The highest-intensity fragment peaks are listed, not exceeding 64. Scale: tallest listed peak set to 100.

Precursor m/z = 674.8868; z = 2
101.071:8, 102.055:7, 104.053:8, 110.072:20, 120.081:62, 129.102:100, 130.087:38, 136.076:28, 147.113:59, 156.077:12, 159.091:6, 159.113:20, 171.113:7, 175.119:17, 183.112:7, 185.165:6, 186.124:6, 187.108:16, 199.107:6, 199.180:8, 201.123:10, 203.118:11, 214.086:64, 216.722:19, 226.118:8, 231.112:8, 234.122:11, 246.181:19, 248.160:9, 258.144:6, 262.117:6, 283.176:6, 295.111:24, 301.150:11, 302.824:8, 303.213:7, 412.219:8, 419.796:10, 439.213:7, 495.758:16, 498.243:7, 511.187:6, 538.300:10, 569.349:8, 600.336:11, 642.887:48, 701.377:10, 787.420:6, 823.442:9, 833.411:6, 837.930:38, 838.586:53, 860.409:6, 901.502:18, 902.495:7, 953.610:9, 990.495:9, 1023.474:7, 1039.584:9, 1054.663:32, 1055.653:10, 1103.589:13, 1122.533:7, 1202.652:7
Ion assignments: 129.102 y1-H2O | 120.081 immonium F | 147.113 y1 | 838.586 y7 | 642.887 p-CH4SO++ | 130.087 y1-NH3 | 1054.663 y9 | 295.111 b2 | 246.181 y2 | 495.758 b8++ | 1103.589 b9 | 419.796 y7++ | 953.610 y8 | 990.495 b8 | 104.053 immonium M | 231.112 b2-CH4SO | 1202.652 b10 | 439.213 b7++ | 511.187 b4 | 860.409 b7-NH3
Match: FM[+15.9949]TDPIRILVK, probability 0.99
Calculated mass: 1347.7584 Da | Precursor error: +0.4 ppm | Cleavages seen: 7 of 10 | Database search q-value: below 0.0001 | Observed mass: 1347.759 Da | Order taken from the database: F1-M2, P5-R7

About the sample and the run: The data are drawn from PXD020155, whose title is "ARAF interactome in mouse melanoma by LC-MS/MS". The sample originates from Mus musculus. Sample details: strain: NRAS-mutated mouse melanoma cells; material: cultured melanoma cells; medium: HAM F-12 with 10% fetal bovine serum; extract: anti-ARAF immunoprecipitation, on-bead tryptic digest. The peptides come from proteins digested with trypsin. MS/MS on Q Exactive HF-X, fragmentation by HCD.